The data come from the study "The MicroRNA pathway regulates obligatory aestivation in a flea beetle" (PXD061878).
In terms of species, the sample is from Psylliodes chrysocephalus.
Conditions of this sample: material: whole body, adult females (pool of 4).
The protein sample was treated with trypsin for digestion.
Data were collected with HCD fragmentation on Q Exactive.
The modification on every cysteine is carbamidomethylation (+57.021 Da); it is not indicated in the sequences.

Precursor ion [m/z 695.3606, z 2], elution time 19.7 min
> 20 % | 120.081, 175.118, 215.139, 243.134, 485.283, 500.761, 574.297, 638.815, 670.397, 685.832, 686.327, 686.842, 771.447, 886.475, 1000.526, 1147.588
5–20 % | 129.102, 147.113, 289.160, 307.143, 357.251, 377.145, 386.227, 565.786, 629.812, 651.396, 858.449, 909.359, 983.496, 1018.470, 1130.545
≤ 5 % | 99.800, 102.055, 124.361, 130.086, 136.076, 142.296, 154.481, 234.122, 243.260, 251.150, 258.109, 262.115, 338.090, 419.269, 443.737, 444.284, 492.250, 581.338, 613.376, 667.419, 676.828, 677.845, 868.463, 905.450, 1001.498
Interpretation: LEFNDTGKPVNR
Conf.: 75%
Could also be: none of these (25%)
Neutral mass: 1388.707 Da
Fragment annotation: Imm-E (102.055); Imm-F (120.081); y1 (175.118); a2 (215.139); b2 (243.134); y2 (289.160); internal FND (377.145); y7 2+ (386.227); y8 2+ (443.737); y4 (485.283); y9-NH3 2+ (492.250); y9 2+ (500.761); y10-NH3 2+ (565.786); y10 2+ (574.297); y5 (613.376); y11-H2O 2+ (629.812); y11 2+ (638.815); y6 (670.397); precursor-NH3 2+ (686.842); y7 (771.447); y8-H2O (868.463); y8 (886.475); y9-NH3 (983.496); y9 (1000.526); y10-NH3 (1130.545); y10 (1147.588)